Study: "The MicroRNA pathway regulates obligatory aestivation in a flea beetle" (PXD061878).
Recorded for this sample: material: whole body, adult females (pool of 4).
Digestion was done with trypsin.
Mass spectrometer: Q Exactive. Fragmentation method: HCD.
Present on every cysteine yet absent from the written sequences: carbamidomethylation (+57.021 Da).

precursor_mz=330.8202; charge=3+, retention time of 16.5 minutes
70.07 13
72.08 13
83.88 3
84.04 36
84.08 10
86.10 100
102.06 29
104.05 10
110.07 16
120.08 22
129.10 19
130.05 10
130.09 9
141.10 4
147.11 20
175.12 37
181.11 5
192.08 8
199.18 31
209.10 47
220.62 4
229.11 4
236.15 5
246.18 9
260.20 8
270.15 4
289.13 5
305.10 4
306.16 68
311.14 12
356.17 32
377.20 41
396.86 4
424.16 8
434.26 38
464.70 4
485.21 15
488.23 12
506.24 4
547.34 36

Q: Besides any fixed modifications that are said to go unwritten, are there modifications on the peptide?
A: Negative.

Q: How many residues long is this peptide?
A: Residue count: 8.

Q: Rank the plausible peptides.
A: AHFEEAMR 99%

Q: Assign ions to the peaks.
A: y_1+ at 175.12 | y_2+ at 306.16 | y_3+ at 377.20 | y_4+ at 506.24 | b_2+ at 209.10 | b_3+ at 356.17 | b_4+ at 485.21 | y_2-NH3+ at 289.13 | y_4-H2O+ at 488.23 | a_2+ at 181.11 | imm. E-H2O at 84.04 | imm. E at 102.06 | imm. M at 104.05 | imm. H at 110.07 | imm. F at 120.08

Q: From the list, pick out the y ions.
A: y1, y2, y3 and y4.

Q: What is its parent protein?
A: vesicle-fusing ATPase (PSYICH_LOCUS3074, A0A9P0G9Y4), residues 733 to 740.

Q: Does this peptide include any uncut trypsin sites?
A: No missed cleavages.